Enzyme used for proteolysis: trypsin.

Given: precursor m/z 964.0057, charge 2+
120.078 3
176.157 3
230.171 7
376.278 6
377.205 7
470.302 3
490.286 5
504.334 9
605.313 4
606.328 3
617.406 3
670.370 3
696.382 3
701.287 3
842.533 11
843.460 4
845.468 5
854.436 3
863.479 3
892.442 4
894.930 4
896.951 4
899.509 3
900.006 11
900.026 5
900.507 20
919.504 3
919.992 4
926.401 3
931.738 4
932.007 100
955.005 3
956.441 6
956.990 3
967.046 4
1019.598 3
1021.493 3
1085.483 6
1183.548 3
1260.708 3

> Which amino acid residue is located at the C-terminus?
Lysine (K).

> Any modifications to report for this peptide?
Yes. Modification(s): a TMT 6/10/11-plex tag on the N-terminus, oxidation on M1, oxidation on M4 and a TMT 6/10/11-plex tag on K12.

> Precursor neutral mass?
Neutral mass: 1925.997 Da; formula: (m/z − 1.00728) × 2.

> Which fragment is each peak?
120.078 (immonium F) | 230.171 (whole tag) | 376.278 (y1) | 377.205 (b1) | 490.286 (b2) | 504.334 (y2) | 605.313 (b3) | 842.533 (y5) | 892.442 (b6-CH4SO) | 932.007 (precursor-CH4SO 2+) | 955.005 (precursor-H2O 2+) | 956.441 (b6) | 1085.483 (b7)

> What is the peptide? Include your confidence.
[TMT6plex]-M[Oxidation]LDM[Oxidation]GFEPQIQK[TMT6plex]
Posterior probability: 99%
Alternative assignments: none

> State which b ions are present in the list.
b1, b2, b3, b6 and b7.

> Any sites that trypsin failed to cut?
No site was missed.

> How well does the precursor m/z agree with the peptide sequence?
The calculated m/z is 964.0071, so the error is -1.5 ppm.